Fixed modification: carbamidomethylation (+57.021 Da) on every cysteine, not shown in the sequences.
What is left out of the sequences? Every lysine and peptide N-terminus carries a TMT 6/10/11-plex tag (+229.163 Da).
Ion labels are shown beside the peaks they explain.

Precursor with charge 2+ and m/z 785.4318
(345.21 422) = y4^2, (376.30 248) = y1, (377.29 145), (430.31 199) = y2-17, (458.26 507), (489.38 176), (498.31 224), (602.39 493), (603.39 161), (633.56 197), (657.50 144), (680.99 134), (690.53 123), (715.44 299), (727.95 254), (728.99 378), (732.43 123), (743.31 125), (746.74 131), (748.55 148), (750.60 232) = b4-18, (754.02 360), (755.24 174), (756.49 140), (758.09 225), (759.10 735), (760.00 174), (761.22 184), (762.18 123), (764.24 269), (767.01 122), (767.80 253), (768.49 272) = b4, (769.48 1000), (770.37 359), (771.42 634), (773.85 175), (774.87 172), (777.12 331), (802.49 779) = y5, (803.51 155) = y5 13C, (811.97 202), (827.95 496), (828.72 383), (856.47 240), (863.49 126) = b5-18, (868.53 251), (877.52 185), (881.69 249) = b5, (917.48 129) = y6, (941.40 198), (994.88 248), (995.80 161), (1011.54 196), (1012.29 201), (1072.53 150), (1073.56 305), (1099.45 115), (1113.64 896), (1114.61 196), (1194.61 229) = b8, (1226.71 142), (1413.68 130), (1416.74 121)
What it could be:
1. FM[Oxidation]EDLLEAK | 0.70
Measured neutral mass: 1568.849 Da

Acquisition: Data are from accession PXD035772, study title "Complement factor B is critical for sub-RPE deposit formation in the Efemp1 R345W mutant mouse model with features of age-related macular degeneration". This one is from Mus musculus. enzyme=trypsin. Fragment spectra were generated by CID and measured on Orbitrap Fusion Lumos. Fragment tolerance: 0.5 m/z.